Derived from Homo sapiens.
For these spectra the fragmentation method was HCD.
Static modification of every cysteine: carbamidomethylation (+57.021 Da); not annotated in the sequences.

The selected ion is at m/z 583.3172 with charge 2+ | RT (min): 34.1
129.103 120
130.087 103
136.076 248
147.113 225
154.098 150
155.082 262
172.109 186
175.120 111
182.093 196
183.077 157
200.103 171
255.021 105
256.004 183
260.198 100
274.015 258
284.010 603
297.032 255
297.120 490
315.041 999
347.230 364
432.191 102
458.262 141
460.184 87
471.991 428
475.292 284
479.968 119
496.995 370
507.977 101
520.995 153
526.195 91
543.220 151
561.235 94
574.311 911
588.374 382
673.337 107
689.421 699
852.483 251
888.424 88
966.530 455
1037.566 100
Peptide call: QANYTIQSLK - secure
PTMs: none
Calculated monoisotopic mass: 1164.6139 Da
Matched intensity: 57%
Residues whose order the peaks leave open: none
Peak assignments:
129.103: y1-H2O
130.087: y1-NH3
136.076: immonium Y
147.113: y1
172.109: a2
182.093: b2-H2O
183.077: b2-NH3
200.103: b2
260.198: y2
297.120: b3-NH3
347.230: y3
458.262: y4-NH3
460.184: b4-NH3
475.292: y4
561.235: b5-NH3
574.311: parent-H2O^2+
588.374: y5
673.337: b6-H2O
689.421: y6
852.483: y7
888.424: b8-H2O
966.530: y8
1037.566: y9